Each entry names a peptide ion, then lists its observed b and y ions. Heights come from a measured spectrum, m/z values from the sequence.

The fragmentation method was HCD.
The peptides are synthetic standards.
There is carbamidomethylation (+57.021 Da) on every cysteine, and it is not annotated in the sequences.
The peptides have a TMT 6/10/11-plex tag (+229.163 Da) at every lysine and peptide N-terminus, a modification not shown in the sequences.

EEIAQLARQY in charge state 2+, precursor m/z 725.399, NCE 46
182.081 7 y1
310.140 4 y2
359.213 39 b1
466.241 6 y3
488.255 100 b2
537.278 6 y4
570.832 2 b8(2+)
601.339 79 b3
650.362 4 y5
672.377 67 b4
778.421 3 y6
800.435 46 b5
849.458 6 y7
913.519 6 b6
962.542 6 y8
984.556 4 b7
1091.584 4 y9

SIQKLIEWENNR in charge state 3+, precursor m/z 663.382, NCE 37
175.119 34 y1
289.162 6 y2
317.202 23 b1
403.205 38 y3
430.286 18 b2
458.305 53 b4(2+)
514.847 59 b5(2+)
532.247 9 y4
558.345 12 b3
571.389 52 b6(2+)
635.910 100 b7(2+)
715.901 12 y9(2+)
718.327 47 y5
728.950 23 b8(2+)
779.931 14 y10(2+)
793.471 35 b9(2+)
836.473 16 y11(2+)
847.369 39 y6
850.493 14 b10(2+)
907.514 35 b11(2+)
960.453 26 y7
1073.537 14 y8

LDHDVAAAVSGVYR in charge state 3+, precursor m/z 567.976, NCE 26
175.119 2 y1
298.174 7 b3(2+)
338.182 2 y2
340.690 1 y6(2+)
355.687 100 b4(2+)
405.221 71 b5(2+)
437.251 2 y3
440.740 88 b6(2+)
458.281 4 b2
476.258 74 b7(2+)
494.272 17 y4
511.777 55 b8(2+)
561.311 8 b9(2+)
581.304 47 y5
595.340 4 b3
604.827 5 b10(2+)
680.373 33 y6
710.367 9 b4
751.410 35 y7
809.435 3 b5
822.447 35 y8
880.473 2 b6
893.484 38 y9
951.510 1 b7
992.552 6 y10
1022.547 2 b8
1107.579 1 y11

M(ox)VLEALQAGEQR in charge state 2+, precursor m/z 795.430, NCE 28
175.119 53 y1
303.178 100 y2
377.206 45 b1
476.274 23 b2
489.242 8 y4
560.279 21 y5
589.358 14 b3
688.337 22 y6
718.401 22 b4
789.438 24 b5
801.421 15 y7
872.458 34 y8
902.522 17 b6
1001.501 24 y9
1030.580 11 b7
1101.618 7 b8
1114.585 32 y10
1213.654 31 y11
1287.682 9 b10

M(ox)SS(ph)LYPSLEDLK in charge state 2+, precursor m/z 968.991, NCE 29
376.276 38 y1
377.206 18 b1
464.238 7 b2
489.360 78 y2
604.387 15 y3
733.429 10 y4
846.513 26 y5
907.383 36 b5
1030.598 100 y7
1193.661 21 y8
1306.746 18 y9
1448.622 4 b10

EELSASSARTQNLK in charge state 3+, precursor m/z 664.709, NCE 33
359.213 50 b1
376.276 100 y1
488.255 100 b2
603.403 50 y3
696.394 50 y11(2+)
752.936 100 y12(2+)
817.457 100 y13(2+)

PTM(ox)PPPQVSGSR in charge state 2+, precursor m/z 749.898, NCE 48
175.119 69 y1
262.151 9 y2
319.172 16 y3
327.223 6 b1
365.696 5 y7(2+)
406.204 19 y4
428.271 100 b2
505.273 18 y5
575.306 46 b3
730.384 24 y7
827.437 28 y8
924.490 68 y9

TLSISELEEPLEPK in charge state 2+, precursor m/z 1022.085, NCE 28
331.218 6 b1
376.276 2 y1
444.302 9 b2
473.328 100 y2
531.334 9 b3
602.371 11 y3
644.418 15 b4
715.455 1 y4
731.450 6 b5
812.508 42 y5
860.493 14 b6
941.551 12 y6
973.577 13 b7
1070.593 10 y7
1102.619 17 b8
1183.677 7 y8
1231.662 35 b9
1312.720 3 y9
1328.715 1 b10
1399.752 7 y10
1441.799 4 b11
1512.836 1 y11
1570.841 14 b12

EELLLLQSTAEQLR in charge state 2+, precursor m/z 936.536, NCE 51
175.119 32 y1
288.203 5 y2
359.213 54 b1
416.262 6 y3
488.255 100 b2
545.304 2 y4
601.339 61 b3
616.341 3 y5
714.424 46 b4
717.389 1 y6
804.421 2 y7
827.508 18 b5
940.592 3 b6